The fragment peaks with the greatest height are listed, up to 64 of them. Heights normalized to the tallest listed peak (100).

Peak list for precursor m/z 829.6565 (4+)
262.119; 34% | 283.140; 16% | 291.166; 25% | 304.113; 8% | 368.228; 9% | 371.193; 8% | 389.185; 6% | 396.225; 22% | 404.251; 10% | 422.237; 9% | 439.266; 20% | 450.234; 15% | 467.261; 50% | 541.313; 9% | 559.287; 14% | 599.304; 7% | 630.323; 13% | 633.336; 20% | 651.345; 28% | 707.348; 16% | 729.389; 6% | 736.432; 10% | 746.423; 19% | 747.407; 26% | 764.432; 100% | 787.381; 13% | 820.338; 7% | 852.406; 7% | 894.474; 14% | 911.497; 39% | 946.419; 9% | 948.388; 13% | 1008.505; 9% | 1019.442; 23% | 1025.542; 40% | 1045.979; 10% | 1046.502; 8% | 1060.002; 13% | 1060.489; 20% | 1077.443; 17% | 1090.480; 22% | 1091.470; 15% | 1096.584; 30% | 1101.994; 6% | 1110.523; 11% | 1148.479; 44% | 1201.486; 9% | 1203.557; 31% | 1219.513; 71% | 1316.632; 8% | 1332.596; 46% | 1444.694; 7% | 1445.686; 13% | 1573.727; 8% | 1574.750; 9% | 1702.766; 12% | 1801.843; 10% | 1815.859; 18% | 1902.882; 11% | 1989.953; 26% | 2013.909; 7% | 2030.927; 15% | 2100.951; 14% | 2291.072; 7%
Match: APANLPSIFNATSTDIEQLLAAQC[Glutathione]HIGSK (confidence 0.80); alternatively PAANLPSIFNATSTDIEQLLAAQC[Glutathione]HIGSK (confidence 0.05)
Precursor neutral mass: 3314.597 Da
Fragment ions (first sequence): internal FN 262.119, internal PAN 283.140, y3 291.166, internal STD 304.113, internal IEQ 371.193, internal PANL 396.225, y4 404.251, a5 439.266, b5-17 450.234, b5 467.261, y5 541.313, internal PSIFN 559.287, internal PSIFNA 630.323, b7-18 633.336, b7 651.345, a8 736.432, b8-18 746.423, b8-17 747.407, b8 764.432, y12(2+) 787.381, b9-17 894.474, b9 911.497, b10-17 1008.505, b10 1025.542, y17(2+) 1060.002, y7 1077.443, b11 1096.584, y18-17(2+) 1101.994, y18(2+) 1110.523, y8 1148.479, y9-18 1201.486, y9 1219.513, y10 1332.596, y11 1445.686, y12 1573.727, y13 1702.766, y14 1815.859, y16-18 2013.909, y17-18 2100.951, y19 2291.072

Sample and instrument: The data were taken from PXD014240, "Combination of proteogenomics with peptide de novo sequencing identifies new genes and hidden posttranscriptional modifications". Biological source: Sordaria macrospora. Conditions of this sample: strain: R19027 (wild type); genotype: wild type; genome: PRJNA391581; material: mycelium; time: 7 days; medium: BMM liquid medium; method: trypsin digestion, pH 8. The digesting enzyme was trypsin.